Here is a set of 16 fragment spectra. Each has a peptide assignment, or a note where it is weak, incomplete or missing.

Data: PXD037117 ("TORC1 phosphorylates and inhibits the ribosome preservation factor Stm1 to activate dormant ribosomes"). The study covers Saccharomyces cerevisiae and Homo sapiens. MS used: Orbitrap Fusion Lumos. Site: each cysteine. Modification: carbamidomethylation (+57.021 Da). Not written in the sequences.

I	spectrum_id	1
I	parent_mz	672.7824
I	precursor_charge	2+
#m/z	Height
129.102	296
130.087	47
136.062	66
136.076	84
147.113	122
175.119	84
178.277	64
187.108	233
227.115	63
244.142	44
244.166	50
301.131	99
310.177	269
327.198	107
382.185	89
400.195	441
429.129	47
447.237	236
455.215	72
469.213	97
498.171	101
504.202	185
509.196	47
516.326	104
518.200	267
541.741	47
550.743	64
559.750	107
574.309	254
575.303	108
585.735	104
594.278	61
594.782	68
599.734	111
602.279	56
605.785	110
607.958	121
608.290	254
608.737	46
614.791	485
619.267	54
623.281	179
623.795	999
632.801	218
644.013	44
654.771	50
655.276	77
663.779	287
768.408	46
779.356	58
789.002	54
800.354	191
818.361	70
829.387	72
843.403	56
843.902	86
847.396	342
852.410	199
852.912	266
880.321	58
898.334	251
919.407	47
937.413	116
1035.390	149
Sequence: SRSS[Phospho]PSTDHYK [90%]; alternatively SRS[Phospho]SPSTDHYK [10%]
Modified residues: phosphorylation on S4; Molecular formula: C52H82N17O23P; Cleavages seen: 5 of 10; Stretches of unproven order: S1-R2, S3-S4, P5-D8
Fragment annotation, taking the likeliest candidate: 147.113 y1 +K, 310.177 y2 +Y, 447.237 y3 +H, 847.396 y7, 244.142 b2 +SR, 498.171 b4 +SS[Phospho], 898.334 b8, 1035.390 b9 +H, 518.200 b9 2+, 599.734 b10 2+ +Y, 129.102 y1-H2O, 130.087 y1-NH3, 829.387 y7-H2O, 227.115 b2-NH3, 400.195 b4-H3PO4, 800.354 b8-H3PO4, 880.321 b8-H2O, 937.413 b9-H3PO4, 469.213 b9-H3PO4 2+, 509.196 b9-H2O 2+, 550.743 b10-H3PO4 2+, 623.795 prec-H3PO4 2+, 663.779 prec-H2O 2+, 301.131 internal-HY, 136.076 imm Y

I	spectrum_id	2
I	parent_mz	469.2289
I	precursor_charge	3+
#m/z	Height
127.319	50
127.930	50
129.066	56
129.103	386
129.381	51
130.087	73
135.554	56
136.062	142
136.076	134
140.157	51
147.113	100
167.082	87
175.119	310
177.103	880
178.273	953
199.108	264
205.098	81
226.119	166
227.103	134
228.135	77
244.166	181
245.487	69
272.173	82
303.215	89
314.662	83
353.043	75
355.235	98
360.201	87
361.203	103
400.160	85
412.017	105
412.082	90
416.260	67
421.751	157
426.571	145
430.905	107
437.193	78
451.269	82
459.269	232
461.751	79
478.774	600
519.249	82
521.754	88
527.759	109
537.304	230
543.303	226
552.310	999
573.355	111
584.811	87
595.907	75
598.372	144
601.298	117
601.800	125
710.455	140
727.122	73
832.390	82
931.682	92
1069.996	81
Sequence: GFFNLNRSS[Phospho]KR [60%]; alternatively GFFNLNRS[Phospho]SKR [40%]
Fragment annotation, taking the likeliest candidate: 175.119 y1 +R, 303.215 y2 +K, 527.759 y8 2+, 601.298 y9 2+ +F, 205.098 b2 +GF, 459.269 y4-H3PO4, 421.751 y7-H3PO4 2+, 478.774 y8-H3PO4 2+, 519.249 y8-NH3 2+, 552.310 y9-H3PO4 2+, 177.103 a2, 228.135 internal-NL, 601.800 y9 2+ 13C

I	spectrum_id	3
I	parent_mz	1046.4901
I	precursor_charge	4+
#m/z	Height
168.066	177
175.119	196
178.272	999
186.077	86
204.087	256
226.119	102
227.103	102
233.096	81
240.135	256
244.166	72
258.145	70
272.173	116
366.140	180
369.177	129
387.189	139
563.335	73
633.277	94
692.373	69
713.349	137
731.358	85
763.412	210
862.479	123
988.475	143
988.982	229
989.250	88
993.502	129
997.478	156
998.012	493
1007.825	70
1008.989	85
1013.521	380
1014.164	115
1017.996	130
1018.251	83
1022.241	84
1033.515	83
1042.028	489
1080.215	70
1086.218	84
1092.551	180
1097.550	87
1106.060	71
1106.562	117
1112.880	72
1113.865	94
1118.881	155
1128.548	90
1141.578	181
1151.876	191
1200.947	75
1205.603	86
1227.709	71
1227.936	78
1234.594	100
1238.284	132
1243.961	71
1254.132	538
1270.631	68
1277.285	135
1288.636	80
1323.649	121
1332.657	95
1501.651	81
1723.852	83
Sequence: unknown

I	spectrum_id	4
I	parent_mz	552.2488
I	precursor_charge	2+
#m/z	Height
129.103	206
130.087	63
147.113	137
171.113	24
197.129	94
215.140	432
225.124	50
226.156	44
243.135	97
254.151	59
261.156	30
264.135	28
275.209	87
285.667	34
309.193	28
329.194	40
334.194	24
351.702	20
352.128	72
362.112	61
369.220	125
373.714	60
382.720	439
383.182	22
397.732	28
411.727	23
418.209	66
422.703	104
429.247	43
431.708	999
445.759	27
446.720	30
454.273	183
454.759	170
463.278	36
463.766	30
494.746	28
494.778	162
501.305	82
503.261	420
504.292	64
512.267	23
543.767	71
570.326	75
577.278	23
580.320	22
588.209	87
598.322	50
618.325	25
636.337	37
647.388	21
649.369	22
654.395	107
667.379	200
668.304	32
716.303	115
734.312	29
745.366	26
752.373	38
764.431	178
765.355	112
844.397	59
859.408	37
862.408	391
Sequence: unassigned

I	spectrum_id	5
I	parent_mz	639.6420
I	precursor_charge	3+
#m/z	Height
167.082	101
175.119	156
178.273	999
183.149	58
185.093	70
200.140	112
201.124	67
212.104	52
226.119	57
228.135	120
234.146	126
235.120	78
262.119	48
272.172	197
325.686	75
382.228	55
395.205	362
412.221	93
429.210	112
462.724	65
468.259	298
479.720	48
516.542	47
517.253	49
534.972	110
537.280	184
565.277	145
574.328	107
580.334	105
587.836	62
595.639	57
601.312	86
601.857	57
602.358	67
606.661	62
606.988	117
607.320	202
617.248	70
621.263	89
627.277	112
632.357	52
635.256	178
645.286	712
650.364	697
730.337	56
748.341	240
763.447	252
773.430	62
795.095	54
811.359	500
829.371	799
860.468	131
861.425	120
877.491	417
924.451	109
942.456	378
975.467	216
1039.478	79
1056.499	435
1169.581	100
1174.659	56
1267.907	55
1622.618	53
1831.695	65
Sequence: KGQDSEPSLNLLS[Phospho]PHSK [99%]
Modified residues: phosphorylation on S13; Molecular formula: C78H130N23O31P; Cleavages seen: 9 of 16; Stretches of unproven order: K1-D4, S5-E6, P7-S8, P14-H15, S16-K17
Fragment annotation: 234.146 y2 +SK, 468.259 y4 +PH, 635.256 y5 +S[Phospho], 748.341 y6 +L, 861.425 y7 +L, 975.467 y8 +N, 429.210 b4, 645.286 b6 +SE, 829.371 b8 +PS, 942.456 b9 +L, 1056.499 b10 +N, 1169.581 b11 +L, 226.119 y4-NH3 2+, 537.280 y5-H3PO4, 617.248 y5-H2O, 650.364 y6-H3PO4, 730.337 y6-H2O, 325.686 y6-H3PO4 2+, 763.447 y7-H3PO4, 382.228 y7-H3PO4 2+, 877.491 y8-H3PO4, 479.720 y8-NH3 2+, 1174.659 y11-H3PO4, 587.836 y11-H3PO4 2+, 627.277 b6-H2O, 811.359 b8-H2O, 924.451 b9-H2O, 462.724 b9-H2O 2+, 1039.478 b10-NH3, 606.988 prec-H3PO4 3+, 167.082 internal-PS-H2O, 185.093 internal-PS, 200.140 internal-LN-CO, 201.124 internal-SL, 228.135 internal-LN, 235.120 internal-PH, 412.221 internal-PSLN, 607.320 prec-H3PO4 3+ 13C

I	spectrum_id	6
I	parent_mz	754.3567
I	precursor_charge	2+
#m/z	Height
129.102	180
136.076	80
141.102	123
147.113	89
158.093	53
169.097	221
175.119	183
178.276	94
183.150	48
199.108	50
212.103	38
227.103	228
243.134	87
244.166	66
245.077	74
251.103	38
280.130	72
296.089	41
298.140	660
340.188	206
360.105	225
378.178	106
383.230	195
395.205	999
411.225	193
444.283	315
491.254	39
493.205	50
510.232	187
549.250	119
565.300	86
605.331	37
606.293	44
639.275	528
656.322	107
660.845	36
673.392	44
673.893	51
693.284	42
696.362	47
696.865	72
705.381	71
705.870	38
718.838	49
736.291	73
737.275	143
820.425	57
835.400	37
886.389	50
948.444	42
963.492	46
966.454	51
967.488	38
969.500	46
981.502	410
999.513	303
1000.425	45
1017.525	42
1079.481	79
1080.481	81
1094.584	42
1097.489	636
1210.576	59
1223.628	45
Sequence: APELPNT[Phospho]SSSPSLK [55%]; alternatively APELPNTSSS[Phospho]PSLK [20%]; alternatively APELPNTS[Phospho]SSPSLK [10%]; alternatively APELPNTSS[Phospho]SPSLK [10%]
Fragment annotation, taking the likeliest candidate: 147.113 y1 +K, 444.283 y4 +PSL, 705.381 y7 +SSS, 886.389 y8 +T[Phospho], 1097.489 y10 +PN, 549.250 y10 2+, 1210.576 y11 +L, 718.838 y13 2+ +PE, 169.097 b2 +AP, 298.140 b3 +E, 411.225 b4 +L, 129.102 y1-H2O, 999.513 y10-H3PO4, 1079.481 y10-H2O, 280.130 b3-H2O, 966.454 b10-H3PO4, 141.102 a2, 383.230 a4, 340.188 internal-PEL, 1080.481 y10-H2O 13C

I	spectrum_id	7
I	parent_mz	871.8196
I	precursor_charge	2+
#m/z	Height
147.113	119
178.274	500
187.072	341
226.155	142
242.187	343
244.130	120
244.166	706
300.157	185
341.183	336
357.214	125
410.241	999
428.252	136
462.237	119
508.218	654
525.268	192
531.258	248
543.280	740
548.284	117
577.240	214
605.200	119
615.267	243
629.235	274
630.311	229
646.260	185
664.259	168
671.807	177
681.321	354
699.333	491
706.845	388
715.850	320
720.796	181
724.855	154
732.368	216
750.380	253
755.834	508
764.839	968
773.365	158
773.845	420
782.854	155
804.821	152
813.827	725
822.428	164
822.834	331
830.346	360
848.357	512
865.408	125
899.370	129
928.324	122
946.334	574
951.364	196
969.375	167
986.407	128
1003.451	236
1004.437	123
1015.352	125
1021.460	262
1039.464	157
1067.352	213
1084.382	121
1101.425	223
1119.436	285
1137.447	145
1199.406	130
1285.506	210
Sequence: GEIKDSS[Phospho]PSSS[Phospho]PS[Phospho]PK [95%]
Modified residues: phosphorylation on S7, phosphorylation on S11 and phosphorylation on S13; Molecular formula: C62H106N17O35P3; Cleavages seen: 9 of 14; Stretches of unproven order: G1-E2, P8-S11, P12-S13
Fragment annotation: 147.113 y1 +K, 244.166 y2 +P, 508.218 y4 +PS[Phospho], 946.334 y8, 187.072 b2 +GE, 300.157 b3 +I, 428.252 b4 +K, 543.280 b5 +D, 630.311 b6 +S, 226.155 y2-H2O, 577.240 y5-H3PO4, 848.357 y8-H3PO4, 928.324 y8-H2O, 1015.352 y9-H3PO4, 410.241 b4-H2O, 525.268 b5-H2O, 699.333 b7-H3PO4, 1137.447 b11-H3PO4, 822.834 prec-H3PO4 2+, 357.214 internal-IKD

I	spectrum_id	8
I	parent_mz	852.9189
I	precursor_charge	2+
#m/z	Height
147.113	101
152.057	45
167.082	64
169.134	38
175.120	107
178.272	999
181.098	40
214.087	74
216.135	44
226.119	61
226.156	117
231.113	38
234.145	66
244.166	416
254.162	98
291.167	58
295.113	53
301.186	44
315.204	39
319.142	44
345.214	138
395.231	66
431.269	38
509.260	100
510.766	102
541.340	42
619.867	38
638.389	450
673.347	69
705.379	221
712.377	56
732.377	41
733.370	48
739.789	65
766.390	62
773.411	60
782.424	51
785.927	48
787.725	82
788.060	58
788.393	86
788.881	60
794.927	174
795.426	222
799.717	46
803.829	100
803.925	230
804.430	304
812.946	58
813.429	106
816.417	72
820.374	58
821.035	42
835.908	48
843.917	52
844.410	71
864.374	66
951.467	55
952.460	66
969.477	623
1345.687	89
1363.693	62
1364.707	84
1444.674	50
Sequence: RPGNSTVTSS[Phospho]PPVTPK [80%]; alternatively RPGNSTVTS[Phospho]SPPVTPK [15%]
Fragment annotation, taking the likeliest candidate: 147.113 y1 +K, 244.166 y2 +P, 345.214 y3 +T, 541.340 y5 +PV, 638.389 y6 +P, 254.162 b2 +RP, 712.377 b7, 813.429 b8 +T, 226.156 y2-H2O, 969.477 b10-H3PO4, 1363.693 b14-H3PO4, 843.917 prec-H2O 2+, 844.410 prec-NH3 2+, 395.231 internal-PPVT, 1364.707 b14-H3PO4 13C

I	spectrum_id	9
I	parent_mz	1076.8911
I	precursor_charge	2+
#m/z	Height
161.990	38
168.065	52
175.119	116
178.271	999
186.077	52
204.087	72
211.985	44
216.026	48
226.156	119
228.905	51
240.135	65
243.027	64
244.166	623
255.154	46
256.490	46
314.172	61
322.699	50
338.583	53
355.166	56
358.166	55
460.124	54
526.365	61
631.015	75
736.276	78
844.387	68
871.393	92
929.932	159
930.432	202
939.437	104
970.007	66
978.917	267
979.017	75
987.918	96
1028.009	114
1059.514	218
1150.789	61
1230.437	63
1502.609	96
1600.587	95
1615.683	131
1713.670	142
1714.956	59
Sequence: no reliable match

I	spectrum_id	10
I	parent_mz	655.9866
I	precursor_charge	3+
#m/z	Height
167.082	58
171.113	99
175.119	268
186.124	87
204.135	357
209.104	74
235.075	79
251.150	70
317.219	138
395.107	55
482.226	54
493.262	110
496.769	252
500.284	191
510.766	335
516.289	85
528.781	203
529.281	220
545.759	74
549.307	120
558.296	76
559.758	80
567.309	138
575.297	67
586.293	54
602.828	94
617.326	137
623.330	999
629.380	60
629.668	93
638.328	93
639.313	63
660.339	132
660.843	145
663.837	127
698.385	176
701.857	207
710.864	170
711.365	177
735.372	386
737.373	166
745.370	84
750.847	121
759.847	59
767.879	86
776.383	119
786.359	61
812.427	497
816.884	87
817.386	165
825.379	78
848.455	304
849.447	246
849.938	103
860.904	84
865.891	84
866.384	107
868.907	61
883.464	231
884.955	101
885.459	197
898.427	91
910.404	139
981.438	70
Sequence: VATS[Phospho]RISDAHLADTMIGK [50%]; alternatively VATSRIS[Phospho]DAHLADTMIGK [25%]; alternatively VAT[Phospho]SRISDAHLADTMIGK [25%]
Fragment annotation, taking the likeliest candidate: 204.135 y2 +GK, 317.219 y3 +I, 549.307 y5 +TM, 735.372 y7 +AD, 848.455 y8 +L, 493.262 y9 2+ +H, 528.781 y10 2+ +A, 586.293 y11 2+ +D, 898.427 y16 2+, 171.113 b2 +VA, 910.404 b8, 981.438 b9 +A, 559.758 b10 2+ +H, 759.847 b14 2+, 825.379 b15 2+ +M, 186.124 y2-H2O, 884.955 y17-H3PO4 2+, 812.427 b8-H3PO4, 883.464 b9-H3PO4, 510.766 b10-H3PO4 2+, 567.309 b11-H3PO4 2+, 602.828 b12-H3PO4 2+, 660.339 b13-H3PO4 2+, 710.864 b14-H3PO4 2+, 750.847 b14-H2O 2+, 776.383 b15-H3PO4 2+, 623.330 prec-H3PO4 3+, 209.104 internal-AH, 251.150 internal-HL, 529.281 y10 2+ 13C, 660.843 b13-H3PO4 2+ 13C, 711.365 b14-H3PO4 2+ 13C, 849.447 y8 13C, 885.459 y17-H3PO4 2+ 13C

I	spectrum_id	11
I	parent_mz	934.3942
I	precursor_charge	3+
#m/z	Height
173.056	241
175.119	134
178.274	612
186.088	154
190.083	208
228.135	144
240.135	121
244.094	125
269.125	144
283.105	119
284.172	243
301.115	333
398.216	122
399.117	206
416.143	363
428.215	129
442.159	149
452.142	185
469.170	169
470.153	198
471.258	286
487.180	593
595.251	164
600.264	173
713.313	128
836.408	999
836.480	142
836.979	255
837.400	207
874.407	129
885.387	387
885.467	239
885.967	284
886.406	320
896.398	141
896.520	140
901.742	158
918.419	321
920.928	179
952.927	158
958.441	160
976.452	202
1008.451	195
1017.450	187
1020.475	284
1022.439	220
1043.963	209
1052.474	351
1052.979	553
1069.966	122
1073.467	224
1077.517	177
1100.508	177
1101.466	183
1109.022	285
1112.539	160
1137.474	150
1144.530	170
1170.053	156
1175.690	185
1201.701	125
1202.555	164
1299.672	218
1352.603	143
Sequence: none found

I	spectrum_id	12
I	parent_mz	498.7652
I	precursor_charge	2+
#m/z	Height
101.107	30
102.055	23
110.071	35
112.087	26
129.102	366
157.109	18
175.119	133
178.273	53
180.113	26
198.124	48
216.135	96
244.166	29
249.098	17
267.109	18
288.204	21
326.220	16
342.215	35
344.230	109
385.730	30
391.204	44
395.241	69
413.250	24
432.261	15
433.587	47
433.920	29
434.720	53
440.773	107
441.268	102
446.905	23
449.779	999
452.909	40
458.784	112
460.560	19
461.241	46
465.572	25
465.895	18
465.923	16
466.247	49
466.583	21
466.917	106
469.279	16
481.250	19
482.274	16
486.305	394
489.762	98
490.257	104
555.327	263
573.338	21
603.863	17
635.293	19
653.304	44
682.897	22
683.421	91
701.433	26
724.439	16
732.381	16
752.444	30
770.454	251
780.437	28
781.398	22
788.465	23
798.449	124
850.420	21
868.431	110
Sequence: KSKS[Phospho]PTLR [99%]
Modified residues: phosphorylation on S4; Molecular formula: C39H74N13O15P; Cleavages seen: 6 of 7; Stretches of unproven order: P5-T6
Fragment annotation: 175.119 y1 +R, 288.204 y2 +L, 486.305 y4 +PT, 653.304 y5 +S[Phospho], 781.398 y6 +K, 391.204 y6 2+, 868.431 y7 +S, 434.720 y7 2+, 216.135 b2 +KS, 344.230 b3 +K, 157.109 y1-H2O, 469.279 y4-NH3, 555.327 y5-H3PO4, 635.293 y5-H2O, 683.421 y6-H3PO4, 342.215 y6-H3PO4 2+, 770.454 y7-H3PO4, 850.420 y7-H2O, 385.730 y7-H3PO4 2+, 198.124 b2-H2O, 326.220 b3-H2O, 413.250 b4-H3PO4, 724.439 b7-H3PO4, 101.107 a1, 449.779 prec-H3PO4 2+, 489.762 prec-H2O 2+, 490.257 prec-NH3 2+, 112.087 imm R-NH3

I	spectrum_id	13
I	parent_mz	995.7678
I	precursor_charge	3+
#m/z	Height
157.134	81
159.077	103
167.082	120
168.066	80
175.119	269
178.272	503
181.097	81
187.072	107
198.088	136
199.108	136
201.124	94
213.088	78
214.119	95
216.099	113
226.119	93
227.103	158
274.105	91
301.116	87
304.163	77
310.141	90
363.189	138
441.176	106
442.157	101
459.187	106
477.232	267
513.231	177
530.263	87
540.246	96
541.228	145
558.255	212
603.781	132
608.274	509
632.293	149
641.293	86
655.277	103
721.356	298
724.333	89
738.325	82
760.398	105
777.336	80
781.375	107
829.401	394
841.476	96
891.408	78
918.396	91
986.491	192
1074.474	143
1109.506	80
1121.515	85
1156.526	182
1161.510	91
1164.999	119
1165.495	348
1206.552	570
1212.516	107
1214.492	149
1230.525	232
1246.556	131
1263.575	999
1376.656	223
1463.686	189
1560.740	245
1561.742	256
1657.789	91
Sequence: ASGENVASKDDSS[Phospho]PPSLGPDCLIMNSEK [95%]; alternatively ASGENVASKDDS[Phospho]SPPSLGPDCLIMNSEK [5%]
Modified residues: phosphorylation on S13; Molecular formula: C118H194N33O51PS2; Cleavages seen: 17 of 27; Stretches of unproven order: A1-S2, E4-N5, A7-D11, D20-L22, S26-K28
Fragment annotation, taking the likeliest candidate: 363.189 y3 +SEK, 477.232 y4 +N, 608.274 y5 +M, 721.356 y6 +I, 1109.506 y9 +DCL, 1206.552 y10 +P, 603.781 y10 2+, 1263.575 y11 +G, 632.293 y11 2+, 1376.656 y12 +L, 1463.686 y13 +S, 1560.740 y14 +P, 1657.789 y15 +P, 829.401 y15 2+, 159.077 b2 +AS, 216.099 b3 +G, 459.187 b5 +EN, 558.255 b6 +V, 1074.474 b11, 1161.510 b12 +S, 1246.556 y11-NH3, 198.088 b3-H2O, 441.176 b5-H2O, 442.157 b5-NH3, 540.246 b6-H2O, 541.228 b6-NH3, 1230.525 b13-H3PO4, 530.263 a6, 187.072 internal-GE, 201.124 internal-SL, 213.088 internal-PD, 214.119 internal-NV, 274.105 internal-SGE, 301.116 internal-GEN, 1561.742 y14 13C

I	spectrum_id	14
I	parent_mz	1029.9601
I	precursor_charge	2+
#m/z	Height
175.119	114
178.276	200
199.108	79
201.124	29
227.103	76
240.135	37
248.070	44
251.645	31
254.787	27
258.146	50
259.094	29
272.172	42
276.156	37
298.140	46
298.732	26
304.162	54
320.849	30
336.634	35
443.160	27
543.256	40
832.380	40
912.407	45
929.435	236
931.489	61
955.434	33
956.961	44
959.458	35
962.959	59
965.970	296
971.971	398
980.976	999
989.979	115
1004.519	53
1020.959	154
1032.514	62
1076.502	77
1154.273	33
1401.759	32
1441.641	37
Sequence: no peptide assigned

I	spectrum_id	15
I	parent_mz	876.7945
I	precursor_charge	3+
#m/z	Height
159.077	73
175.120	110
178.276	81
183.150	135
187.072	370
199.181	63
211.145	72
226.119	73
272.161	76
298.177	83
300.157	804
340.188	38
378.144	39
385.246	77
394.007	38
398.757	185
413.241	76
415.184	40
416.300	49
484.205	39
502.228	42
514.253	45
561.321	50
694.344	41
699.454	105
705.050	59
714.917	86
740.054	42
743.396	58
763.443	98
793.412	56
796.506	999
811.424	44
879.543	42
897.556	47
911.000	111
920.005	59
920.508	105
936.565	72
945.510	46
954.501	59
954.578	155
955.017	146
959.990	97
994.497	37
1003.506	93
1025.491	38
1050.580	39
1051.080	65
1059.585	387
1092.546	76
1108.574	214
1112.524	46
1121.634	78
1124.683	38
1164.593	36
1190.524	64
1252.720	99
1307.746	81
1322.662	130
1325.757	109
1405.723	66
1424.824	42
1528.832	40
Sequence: GELIPISPS[Phospho]TEVGGSGIGTPPSVLKR [35%]; alternatively GELIPIS[Phospho]PSTEVGGSGIGTPPSVLKR [30%]; alternatively GELIPISPSTEVGGS[Phospho]GIGTPPSVLKR [25%]; alternatively GELIPISPST[Phospho]EVGGSGIGTPPSVLKR [10%]
Fragment annotation, taking the likeliest candidate: 175.120 y1 +R, 416.300 y3 +LK, 699.454 y6 +PSV, 796.506 y7 +P, 398.757 y7 2+, 897.556 y8 +T, 954.578 y9 +G, 1124.683 y11 +GI, 1325.757 y14 +GGS, 1424.824 y15 +V, 959.990 y19 2+, 1003.506 y20 2+ +S, 1108.574 y22 2+ +PI, 187.072 b2 +GE, 300.157 b3 +L, 413.241 b4 +I, 879.543 y8-H2O, 936.565 y9-H2O, 1307.746 y14-H2O, 911.000 y19-H3PO4 2+, 994.497 y20-H2O 2+, 1059.585 y22-H3PO4 2+, 159.077 a2, 272.161 a3, 385.246 a4, 183.150 internal-IP-CO, 211.145 internal-IP, 298.177 internal-PIS

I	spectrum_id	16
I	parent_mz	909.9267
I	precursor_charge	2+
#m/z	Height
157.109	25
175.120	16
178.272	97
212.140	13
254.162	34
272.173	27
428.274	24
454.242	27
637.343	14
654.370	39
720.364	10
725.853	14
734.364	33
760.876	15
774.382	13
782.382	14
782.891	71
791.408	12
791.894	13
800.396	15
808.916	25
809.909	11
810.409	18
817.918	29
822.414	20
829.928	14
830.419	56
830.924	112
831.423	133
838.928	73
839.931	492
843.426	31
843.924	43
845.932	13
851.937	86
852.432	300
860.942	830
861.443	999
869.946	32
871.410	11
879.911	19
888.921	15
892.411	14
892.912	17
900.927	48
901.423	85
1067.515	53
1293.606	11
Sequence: RPAEATSSPTS[Phospho]PERPR [80%]; alternatively RPAEATSSPT[Phospho]SPERPR [10%]
Fragment annotation, taking the likeliest candidate: 175.120 y1 +R, 272.173 y2 +P, 428.274 y3 +R, 654.370 y5 +PE, 254.162 b2 +RP, 454.242 b4 +AE, 800.396 b8, 157.109 y1-H2O, 637.343 y5-NH3, 734.364 y14-H3PO4 2+, 782.891 y15-H3PO4 2+, 782.382 b8-H2O, 1067.515 b11-H3PO4, 1293.606 b13-H3PO4, 860.942 prec-H3PO4 2+, 900.927 prec-H2O 2+, 901.423 prec-NH3 2+, 861.443 prec-H3PO4 2+ 13C